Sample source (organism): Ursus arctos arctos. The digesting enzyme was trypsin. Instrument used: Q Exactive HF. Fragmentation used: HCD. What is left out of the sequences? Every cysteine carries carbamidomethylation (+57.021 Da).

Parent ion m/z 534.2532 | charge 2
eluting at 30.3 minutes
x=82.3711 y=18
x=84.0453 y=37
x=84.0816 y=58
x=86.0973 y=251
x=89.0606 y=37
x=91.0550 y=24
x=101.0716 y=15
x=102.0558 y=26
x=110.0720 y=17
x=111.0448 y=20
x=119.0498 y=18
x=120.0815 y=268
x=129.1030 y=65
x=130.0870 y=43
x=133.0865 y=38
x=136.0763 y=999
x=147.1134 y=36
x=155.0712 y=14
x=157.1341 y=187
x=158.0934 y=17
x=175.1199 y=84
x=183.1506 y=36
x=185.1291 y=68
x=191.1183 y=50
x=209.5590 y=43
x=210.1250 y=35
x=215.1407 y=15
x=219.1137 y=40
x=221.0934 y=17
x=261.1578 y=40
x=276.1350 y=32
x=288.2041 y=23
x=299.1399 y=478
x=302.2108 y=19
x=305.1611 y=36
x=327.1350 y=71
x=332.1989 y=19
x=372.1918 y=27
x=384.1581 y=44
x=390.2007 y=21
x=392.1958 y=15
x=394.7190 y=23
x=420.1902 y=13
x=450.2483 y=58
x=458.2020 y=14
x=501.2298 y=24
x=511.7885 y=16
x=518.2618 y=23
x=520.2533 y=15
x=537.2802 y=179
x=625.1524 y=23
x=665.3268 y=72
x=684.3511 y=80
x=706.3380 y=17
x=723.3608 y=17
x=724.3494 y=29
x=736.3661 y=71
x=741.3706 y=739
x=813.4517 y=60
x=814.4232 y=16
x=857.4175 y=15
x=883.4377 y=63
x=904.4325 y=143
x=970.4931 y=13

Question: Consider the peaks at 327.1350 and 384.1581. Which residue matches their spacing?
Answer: The match is glycine (G): gap 57.0231, residue mass 57.0215.

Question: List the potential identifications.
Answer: YYGFSGAFR
Estimated probability: 99%

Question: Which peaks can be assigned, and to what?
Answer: y1 = 175.12, y4 = 450.25, y5 = 537.28, y6 = 684.35, y7 = 741.37, y8 = 904.43, b2 = 327.14, b3 = 384.16, y1-NH3 = 158.09, y2-NH3 = 305.16, y5-NH3 = 520.25, y7-H2O = 723.36, y7-NH3 = 724.35, a2 = 299.14, int(AF-CO) = 191.12, int(AF) = 219.11, int(YG) = 221.09, int(GAF) = 276.14, imm F = 120.08, imm Y = 136.08
Another precursor seems to contribute: ALFAFQENK, charge 2, m/z 534.28; its peaks: y1 = 147.11, b2 = 185.13, y2 = 261.16, b3 = 332.20, y3 = 390.20, y4 = 518.26, y5 = 665.33, y6 = 736.37, y7 = 883.44